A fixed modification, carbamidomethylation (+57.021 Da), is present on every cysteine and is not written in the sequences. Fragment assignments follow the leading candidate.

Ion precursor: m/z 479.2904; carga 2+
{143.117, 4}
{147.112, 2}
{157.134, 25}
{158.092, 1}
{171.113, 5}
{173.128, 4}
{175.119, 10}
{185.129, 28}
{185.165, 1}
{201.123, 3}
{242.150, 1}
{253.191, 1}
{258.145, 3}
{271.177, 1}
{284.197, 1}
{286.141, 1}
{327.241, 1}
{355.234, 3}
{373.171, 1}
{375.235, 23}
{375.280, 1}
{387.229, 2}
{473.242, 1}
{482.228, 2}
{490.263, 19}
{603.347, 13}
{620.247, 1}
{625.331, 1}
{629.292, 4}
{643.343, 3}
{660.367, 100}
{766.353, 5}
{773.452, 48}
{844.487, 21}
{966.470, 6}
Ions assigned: 660.37 (y6+); 773.45 (y7+); 185.13 (b2+); 157.13 (a2+); 375.24 (y3+); 844.49 (y8+); 490.26 (y4+); 603.35 (y5+); 175.12 (y1+); 171.11 (int(IG)); 143.12 (int(IG-CO)); 173.13 (int(SL-CO)); 643.34 (y6-NH3+); 201.12 (int(SL)); 355.23 (b4+); 387.23 (y7++); 242.15 (int(AIG)); 284.20 (int(IGI)); 373.17 (int(GIDS)); 286.14 (int(GID)); 158.09 (y1-NH3+); 327.24 (a4+); 271.18 (y2-NH3+)
Best hit: LAIGIDSLR
ID confidence: very high
PTMs: none | Formula: C42H76N12O13 | Calculated mass: 956.5655 Da | Precursor error: +0.8 ppm | Share of listed intensity explained: 92% | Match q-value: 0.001 | Protein's organism: Bdellovibrio bacteriovorus | Observed mass: 956.566 Da | Specificity: one end was not made by the enzyme | Order not shown by the fragments: S7-L8

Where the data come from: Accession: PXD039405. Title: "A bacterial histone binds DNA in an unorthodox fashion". Digestion protease: trypsin. Tandem mass spectra were obtained by HCD.